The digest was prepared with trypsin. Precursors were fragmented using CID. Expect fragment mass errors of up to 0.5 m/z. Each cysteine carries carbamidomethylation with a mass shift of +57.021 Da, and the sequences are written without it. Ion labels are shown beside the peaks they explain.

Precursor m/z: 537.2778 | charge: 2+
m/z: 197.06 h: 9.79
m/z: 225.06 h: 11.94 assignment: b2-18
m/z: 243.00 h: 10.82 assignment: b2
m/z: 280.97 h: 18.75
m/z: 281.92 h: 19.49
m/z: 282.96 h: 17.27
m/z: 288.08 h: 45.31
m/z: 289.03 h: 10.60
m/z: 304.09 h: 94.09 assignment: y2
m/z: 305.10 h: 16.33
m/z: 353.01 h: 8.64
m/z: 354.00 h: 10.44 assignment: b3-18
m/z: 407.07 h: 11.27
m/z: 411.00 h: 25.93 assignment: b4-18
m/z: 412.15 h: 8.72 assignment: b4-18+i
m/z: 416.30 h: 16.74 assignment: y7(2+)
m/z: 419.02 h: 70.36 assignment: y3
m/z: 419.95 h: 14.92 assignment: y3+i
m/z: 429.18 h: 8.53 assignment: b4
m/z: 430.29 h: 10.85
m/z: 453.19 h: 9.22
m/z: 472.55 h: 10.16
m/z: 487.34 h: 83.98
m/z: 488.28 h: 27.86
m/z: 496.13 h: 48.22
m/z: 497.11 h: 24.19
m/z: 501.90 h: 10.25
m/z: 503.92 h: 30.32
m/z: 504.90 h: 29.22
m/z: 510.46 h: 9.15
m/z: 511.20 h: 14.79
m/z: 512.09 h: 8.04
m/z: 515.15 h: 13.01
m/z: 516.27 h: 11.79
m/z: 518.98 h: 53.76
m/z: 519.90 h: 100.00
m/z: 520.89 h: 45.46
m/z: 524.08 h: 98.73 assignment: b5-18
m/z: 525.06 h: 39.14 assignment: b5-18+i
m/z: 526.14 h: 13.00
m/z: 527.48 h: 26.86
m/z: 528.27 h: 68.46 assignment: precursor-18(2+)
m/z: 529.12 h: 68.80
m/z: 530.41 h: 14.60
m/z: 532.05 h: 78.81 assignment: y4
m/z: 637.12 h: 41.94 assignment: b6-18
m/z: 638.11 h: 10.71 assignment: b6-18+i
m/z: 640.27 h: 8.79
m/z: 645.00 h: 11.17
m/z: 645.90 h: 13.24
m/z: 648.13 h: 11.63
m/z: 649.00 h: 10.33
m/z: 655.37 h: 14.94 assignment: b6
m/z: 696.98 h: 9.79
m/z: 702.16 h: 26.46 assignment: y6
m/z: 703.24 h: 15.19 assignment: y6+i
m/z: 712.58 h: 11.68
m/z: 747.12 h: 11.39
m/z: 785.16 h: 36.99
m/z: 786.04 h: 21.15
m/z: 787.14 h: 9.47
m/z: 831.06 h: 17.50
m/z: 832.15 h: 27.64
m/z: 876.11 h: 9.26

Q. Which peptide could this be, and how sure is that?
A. ELEGIIDER, 0.99

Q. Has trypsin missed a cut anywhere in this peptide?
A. None present.